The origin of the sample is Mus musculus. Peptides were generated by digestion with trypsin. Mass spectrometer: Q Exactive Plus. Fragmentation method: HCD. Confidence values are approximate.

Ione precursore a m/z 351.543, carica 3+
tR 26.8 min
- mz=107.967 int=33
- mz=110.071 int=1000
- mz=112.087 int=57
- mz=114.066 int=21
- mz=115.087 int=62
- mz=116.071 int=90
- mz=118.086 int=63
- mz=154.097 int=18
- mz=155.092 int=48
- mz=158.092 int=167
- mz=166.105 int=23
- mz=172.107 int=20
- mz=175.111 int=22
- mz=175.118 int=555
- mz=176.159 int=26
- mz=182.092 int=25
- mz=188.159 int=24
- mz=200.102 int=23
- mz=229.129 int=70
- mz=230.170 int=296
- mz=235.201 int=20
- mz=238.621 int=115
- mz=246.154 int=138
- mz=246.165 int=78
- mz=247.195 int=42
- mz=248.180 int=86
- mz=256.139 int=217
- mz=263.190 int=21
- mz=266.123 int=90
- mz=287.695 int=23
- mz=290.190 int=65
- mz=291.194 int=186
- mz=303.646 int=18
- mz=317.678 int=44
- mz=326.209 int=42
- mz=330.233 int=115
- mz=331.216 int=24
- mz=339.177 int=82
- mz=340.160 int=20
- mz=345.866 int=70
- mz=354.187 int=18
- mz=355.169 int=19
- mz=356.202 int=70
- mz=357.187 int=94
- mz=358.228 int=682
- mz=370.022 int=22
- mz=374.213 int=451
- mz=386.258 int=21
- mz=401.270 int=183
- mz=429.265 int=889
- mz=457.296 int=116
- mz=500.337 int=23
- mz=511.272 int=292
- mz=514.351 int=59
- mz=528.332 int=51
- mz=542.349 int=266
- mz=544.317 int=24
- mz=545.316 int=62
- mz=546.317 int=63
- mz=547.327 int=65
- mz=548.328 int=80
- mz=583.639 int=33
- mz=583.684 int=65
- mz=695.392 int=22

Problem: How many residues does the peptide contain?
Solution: Residue count: 7.

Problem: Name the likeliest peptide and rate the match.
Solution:
- [TMT6plex]-QALHQAR	99%

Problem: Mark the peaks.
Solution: imm. H = 110.071 | imm. R-17 = 112.087 | y1-17 = 158.092 | int QA-28 = 172.107 | y1 = 175.118 | int QA = 200.102 | y2-17 = 229.129 | tag ion = 230.170 | y2 = 246.154 | y4^2+ = 256.139 | int HQ = 266.123 | a1 = 330.233 | p-17^3+ = 345.866 | y3-18 = 356.202 | y3-17 = 357.187 | b1 = 358.228 | y3 = 374.213 | a2 = 401.270 | b2 = 429.265 | y4 = 511.272 | a3 = 514.351 | b3 = 542.349 | y6 = 695.392

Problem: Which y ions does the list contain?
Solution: y1, y2, y3, y4 and y6.

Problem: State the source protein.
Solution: NEDD8 ultimate buster 1 (Nub1, P54729), residues 450 to 456.

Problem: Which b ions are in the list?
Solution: b1, b2 and b3.

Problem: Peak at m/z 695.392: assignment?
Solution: The annotation at m/z 695.392 is y6, which stands for the last 6 residues (ALHQAR), charge 1+.